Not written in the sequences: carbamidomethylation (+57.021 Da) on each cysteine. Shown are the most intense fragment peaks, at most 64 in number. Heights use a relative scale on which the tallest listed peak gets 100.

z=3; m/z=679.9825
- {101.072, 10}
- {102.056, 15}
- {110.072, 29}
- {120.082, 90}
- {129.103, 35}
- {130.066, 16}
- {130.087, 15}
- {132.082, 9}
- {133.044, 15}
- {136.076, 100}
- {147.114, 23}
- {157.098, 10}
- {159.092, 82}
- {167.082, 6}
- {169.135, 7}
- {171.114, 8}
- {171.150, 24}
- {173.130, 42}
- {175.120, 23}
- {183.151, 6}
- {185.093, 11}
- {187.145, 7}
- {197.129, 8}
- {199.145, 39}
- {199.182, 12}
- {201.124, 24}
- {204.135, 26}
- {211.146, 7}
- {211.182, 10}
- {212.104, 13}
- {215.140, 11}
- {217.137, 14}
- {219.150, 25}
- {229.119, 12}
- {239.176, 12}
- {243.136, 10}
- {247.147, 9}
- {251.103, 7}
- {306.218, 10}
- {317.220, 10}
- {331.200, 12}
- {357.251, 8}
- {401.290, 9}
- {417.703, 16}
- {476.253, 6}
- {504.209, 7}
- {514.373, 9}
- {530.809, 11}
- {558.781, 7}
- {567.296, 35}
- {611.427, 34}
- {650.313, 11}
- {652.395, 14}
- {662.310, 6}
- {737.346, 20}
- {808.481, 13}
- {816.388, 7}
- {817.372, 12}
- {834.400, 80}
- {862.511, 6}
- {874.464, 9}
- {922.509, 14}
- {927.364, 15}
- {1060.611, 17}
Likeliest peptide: FVSESAFCYLPSSSSNGAK (strong)
PTMs: only the fixed ones | Formula: C89H132N22O31S | Calculated mass: 2036.9150 Da | Matched intensity: 41% | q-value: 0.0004 | Source protein: Cytochrome b-c1 complex subunit 2, mitochondrial (QCR2, P83782) | Observed mass: 2036.926 Da | Order taken from the database: F1-V2, S3-L10, S15-A18
Annotated peaks: {"147.114": "y(1)", "476.253": "y(5)", "650.313": "y(7)", "737.346": "y(8)", "834.400": "y(9)", "417.703": "y(9)++", "247.147": "b(2)", "129.103": "y(1)-H2O", "130.087": "y(1)-NH3", "201.124": "y(2)-NH3", "816.388": "y(9)-H2O", "817.372": "y(9)-NH3", "219.150": "a(2)", "102.056": "E immonium", "120.082": "F immonium", "133.044": "C(cam) immonium", "136.076": "Y immonium"}

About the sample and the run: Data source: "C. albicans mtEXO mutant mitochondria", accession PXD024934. Organism of origin: Candida albicans. The sample: material: isolated mitochondria; extract: FASP trypsin digest. Enzyme used for proteolysis: trypsin. Data were collected with HCD fragmentation on LTQ Orbitrap Elite.